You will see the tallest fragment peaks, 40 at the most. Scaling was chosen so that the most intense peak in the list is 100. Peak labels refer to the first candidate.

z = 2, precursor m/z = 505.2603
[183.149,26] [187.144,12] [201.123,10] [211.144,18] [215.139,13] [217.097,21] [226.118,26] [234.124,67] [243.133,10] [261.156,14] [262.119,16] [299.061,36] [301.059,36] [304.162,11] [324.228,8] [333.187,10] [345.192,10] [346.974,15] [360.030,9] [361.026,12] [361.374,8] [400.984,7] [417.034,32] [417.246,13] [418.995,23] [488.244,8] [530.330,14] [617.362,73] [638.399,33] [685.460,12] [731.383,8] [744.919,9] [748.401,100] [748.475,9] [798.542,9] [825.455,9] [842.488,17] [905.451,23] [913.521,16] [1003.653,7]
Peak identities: 304.162 -> y2, 417.246 -> y3, 530.330 -> y4, 617.362 -> y5, 748.401 -> y6, 262.119 -> b2, 731.383 -> y6-NH3, 234.124 -> a2
Candidate sequences:
* NFMSLLER, 0.99
Modified residues: none | Molecular formula: C44H72N12O13S | Calculated monoisotopic mass: 1008.5063 Da | Error: -0.2 ppm | Share of listed intensity explained: 37% | Bond coverage: 5 of 7 | Species: Chlorobaculum tepidum | Residues whose order the peaks leave open: N1-F2, E7-R8

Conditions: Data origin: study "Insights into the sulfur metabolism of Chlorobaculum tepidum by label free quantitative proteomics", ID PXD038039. The sample is from Chlorobaculum tepidum TLS. Sample details: material: whole cell lysate; time: 40 hours post incubation. Proteins were subjected to digestion with trypsin. Ions fragmented via HCD.